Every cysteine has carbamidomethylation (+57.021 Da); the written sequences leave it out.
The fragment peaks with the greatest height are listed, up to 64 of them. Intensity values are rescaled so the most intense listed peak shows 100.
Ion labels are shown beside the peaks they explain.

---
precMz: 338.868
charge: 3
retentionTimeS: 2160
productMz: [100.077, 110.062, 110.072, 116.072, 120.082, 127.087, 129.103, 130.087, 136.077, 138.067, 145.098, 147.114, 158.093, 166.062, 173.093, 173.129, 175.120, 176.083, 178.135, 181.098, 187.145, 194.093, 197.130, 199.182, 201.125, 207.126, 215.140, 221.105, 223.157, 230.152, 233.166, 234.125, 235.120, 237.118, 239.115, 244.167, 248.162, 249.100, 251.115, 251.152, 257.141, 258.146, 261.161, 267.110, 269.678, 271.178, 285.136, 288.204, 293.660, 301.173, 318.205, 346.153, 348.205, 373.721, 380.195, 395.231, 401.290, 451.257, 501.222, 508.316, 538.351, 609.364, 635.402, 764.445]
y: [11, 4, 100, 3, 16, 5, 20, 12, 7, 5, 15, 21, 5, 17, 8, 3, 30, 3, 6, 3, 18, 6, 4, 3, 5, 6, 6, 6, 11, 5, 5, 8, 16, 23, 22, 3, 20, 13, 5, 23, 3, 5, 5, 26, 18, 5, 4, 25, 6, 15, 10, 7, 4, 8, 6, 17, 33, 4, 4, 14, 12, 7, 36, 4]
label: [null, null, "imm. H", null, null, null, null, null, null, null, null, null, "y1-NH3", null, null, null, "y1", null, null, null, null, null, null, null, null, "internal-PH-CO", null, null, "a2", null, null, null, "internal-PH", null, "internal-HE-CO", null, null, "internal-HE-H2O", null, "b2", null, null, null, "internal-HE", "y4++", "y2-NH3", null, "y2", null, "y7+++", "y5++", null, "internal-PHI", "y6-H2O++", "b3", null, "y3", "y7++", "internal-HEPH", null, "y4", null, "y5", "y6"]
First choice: LHEPHILR
Conf.: almost certain, 99%
Other contenders: -
PTMs: none
Molecular formula: C46H75N15O11
Calculated mass: 1013.5770 Da
Share of listed intensity explained: 56%
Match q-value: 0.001
From protein: Acetyl-CoA hydrolase (ACH1, P83773)
Organism: Candida albicans
Observed mass: 1013.582 Da

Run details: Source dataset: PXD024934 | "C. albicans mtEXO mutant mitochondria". The sample under study is from Candida albicans. Sample details: material: isolated mitochondria; extract: FASP trypsin digest. Digestion enzyme: trypsin. Instrument: LTQ Orbitrap Elite; fragmentation: HCD.